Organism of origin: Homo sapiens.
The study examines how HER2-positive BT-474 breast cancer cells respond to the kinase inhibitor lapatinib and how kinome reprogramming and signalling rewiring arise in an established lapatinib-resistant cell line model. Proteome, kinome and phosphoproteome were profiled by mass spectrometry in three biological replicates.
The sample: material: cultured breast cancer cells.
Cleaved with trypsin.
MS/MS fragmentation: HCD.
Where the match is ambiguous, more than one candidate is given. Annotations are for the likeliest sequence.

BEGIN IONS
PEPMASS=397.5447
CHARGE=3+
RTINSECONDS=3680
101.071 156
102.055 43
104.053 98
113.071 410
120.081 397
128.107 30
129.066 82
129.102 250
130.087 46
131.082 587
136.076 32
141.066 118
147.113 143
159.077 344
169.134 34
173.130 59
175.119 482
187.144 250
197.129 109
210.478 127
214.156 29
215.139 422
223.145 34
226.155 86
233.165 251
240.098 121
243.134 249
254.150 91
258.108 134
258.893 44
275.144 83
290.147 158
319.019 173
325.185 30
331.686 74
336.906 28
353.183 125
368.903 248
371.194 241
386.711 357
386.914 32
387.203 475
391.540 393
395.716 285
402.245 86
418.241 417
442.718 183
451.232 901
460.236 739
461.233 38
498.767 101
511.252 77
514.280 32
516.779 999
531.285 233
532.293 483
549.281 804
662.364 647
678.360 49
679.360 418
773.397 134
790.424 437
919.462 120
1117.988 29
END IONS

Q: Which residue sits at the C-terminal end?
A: Arginine, i.e. R.

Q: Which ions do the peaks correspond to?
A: 175.119 [y1]; 290.147 [y2]; 418.241 [y3]; 549.281 [y4]; 275.144 [y4++]; 662.364 [y5]; 331.686 [y5++]; 790.424 [y6]; 395.716 [y6++]; 919.462 [y7]; 460.236 [y7++]; 516.779 [y8++]; 159.077 [b2]; 386.711 [y6-H2O++]; 387.203 [y6-NH3++]; 451.232 [y7-H2O++]; 141.066 [b2-H2O]; 254.150 [b3-H2O]; 511.252 [b5-H2O]; 131.082 [a2]; 391.540 [precursor-H2O+++]; 187.144 [internal-TL-CO]; 197.129 [internal-TL-H2O]; 215.139 [internal-TL]; 240.098 [internal-EQ-H2O]; 243.134 [internal-LE]; 258.108 [internal-EQ]; 353.183 [internal-LEQ-H2O]; 371.194 [internal-LEQ]; 101.071 [imm Q]; 102.055 [imm E]; 104.053 [imm M]

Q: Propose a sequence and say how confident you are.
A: GTLEQIMKDR, 0.99

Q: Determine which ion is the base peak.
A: m/z 516.779 is y8++: the last 8 residues (LEQIMKDR), charge 2+.

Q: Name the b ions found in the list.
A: b2.